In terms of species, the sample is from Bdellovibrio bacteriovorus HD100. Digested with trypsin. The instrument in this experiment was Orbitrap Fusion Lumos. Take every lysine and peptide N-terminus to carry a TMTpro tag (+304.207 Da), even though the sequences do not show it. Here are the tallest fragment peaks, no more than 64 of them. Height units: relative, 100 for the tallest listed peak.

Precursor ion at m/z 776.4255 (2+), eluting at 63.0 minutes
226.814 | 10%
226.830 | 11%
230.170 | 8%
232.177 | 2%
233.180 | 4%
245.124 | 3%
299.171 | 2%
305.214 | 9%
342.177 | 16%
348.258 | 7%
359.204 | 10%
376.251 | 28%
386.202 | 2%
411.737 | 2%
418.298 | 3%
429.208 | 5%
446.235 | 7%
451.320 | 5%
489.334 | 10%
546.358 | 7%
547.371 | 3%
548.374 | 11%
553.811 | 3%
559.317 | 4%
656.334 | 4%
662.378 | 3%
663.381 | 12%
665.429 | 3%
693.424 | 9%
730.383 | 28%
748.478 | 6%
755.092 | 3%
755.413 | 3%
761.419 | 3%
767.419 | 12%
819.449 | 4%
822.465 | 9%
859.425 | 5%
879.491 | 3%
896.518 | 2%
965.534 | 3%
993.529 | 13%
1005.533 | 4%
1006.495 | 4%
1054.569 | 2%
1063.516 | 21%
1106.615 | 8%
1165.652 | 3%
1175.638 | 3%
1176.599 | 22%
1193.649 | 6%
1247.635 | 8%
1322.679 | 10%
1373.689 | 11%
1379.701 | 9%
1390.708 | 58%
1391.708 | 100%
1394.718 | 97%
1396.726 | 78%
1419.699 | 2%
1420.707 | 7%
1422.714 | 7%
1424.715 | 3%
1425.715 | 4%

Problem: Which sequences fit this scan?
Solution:
  ALGFEGNLSPSR (confidence 99%)

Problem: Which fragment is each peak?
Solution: y3 at 359.204; y4 at 446.235; y5 at 559.317; y7 at 730.383; y8 at 859.425; y9 at 1006.495; y10 at 1063.516; y11 at 1176.599; b1 at 376.251; b2 at 489.334; b3 at 546.358; b4 at 693.424; b5 at 822.465; b6 at 879.491; b7 at 993.529; b8 at 1106.615; b9 at 1193.649; y2-17 at 245.124; y3-17 at 342.177; y4-17 at 429.208; y6-17 at 656.334; b9-18 at 1175.638; a1 at 348.258; a4 at 665.429; a7 at 965.534; a9 at 1165.652; parent-18^2 at 767.419; cleaved tag at 305.214